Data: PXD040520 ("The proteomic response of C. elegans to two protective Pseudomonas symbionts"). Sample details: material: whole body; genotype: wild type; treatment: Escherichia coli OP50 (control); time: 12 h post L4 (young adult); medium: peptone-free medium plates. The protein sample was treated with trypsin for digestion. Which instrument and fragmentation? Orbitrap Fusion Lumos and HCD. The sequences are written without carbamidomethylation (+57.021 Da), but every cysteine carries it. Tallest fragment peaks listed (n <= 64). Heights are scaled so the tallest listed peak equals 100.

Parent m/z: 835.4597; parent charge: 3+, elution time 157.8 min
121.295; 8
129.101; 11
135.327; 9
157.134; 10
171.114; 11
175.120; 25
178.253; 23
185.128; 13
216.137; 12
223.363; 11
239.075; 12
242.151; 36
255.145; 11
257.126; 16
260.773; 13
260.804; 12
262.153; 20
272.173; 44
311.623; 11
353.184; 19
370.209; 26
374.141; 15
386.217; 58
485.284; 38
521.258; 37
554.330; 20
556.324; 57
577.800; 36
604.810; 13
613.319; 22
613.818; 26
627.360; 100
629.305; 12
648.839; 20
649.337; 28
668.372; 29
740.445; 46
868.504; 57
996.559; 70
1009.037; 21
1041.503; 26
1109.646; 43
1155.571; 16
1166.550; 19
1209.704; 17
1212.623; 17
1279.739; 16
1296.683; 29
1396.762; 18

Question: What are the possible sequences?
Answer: ALIQQNPEM[Oxidation]LAAVLQQLAAVNPR
Estimated probability: 0.99

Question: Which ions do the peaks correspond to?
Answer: 175.120 (y1); 272.173 (y2); 386.217 (y3); 485.284 (y4); 556.324 (y5); 627.360 (y6); 740.445 (y7); 868.504 (y8); 996.559 (y9); 1109.646 (y10); 1279.739 (y12); 185.128 (b2); 554.330 (b5); 668.372 (b6); 1041.503 (b9); 1296.683 (b12); 255.145 (y2-17); 157.134 (a2); 171.114 (internal AV); 242.151 (internal IQ); 257.126 (internal QQ); 370.209 (internal IQQ); 374.141 (internal PEM[Oxidation])

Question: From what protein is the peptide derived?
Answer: UV excision repair protein RAD23 (rad-23, Q23451), residues 210 to 232.